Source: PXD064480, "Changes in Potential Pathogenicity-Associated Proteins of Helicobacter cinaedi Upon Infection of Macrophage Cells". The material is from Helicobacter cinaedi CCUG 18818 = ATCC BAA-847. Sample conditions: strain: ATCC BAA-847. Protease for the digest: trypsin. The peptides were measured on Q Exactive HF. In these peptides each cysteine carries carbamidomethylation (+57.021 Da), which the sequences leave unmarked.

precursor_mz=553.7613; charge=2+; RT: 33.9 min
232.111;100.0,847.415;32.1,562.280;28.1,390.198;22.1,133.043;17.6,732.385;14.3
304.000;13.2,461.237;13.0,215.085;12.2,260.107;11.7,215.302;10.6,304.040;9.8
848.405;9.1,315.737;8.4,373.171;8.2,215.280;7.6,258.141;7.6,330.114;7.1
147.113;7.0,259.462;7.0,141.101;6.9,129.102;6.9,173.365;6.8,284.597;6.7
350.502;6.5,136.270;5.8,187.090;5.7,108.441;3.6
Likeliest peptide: CVDGITANEK
Assignment confidence: 0.99
Mods: only the fixed ones | Precursor error: +0.6 ppm | Intensity explained: 68% | Bond coverage: 6 of 9 | Protein match: Aspartate ammonia-lyase (aspA, A0AAI8QH55) | Organism: Helicobacter cinaedi | Precursor neutral mass: 1105.508 Da
Peak labels: 129.102 y(1)-H2O, 133.043 a(1), 147.113 y(1), 232.111 a(2), 258.141 y(2)-H2O, 260.107 b(2), 373.171 y(3)-NH3, 390.198 y(3), 461.237 y(4), 562.280 y(5), 732.385 y(7), 847.415 y(8)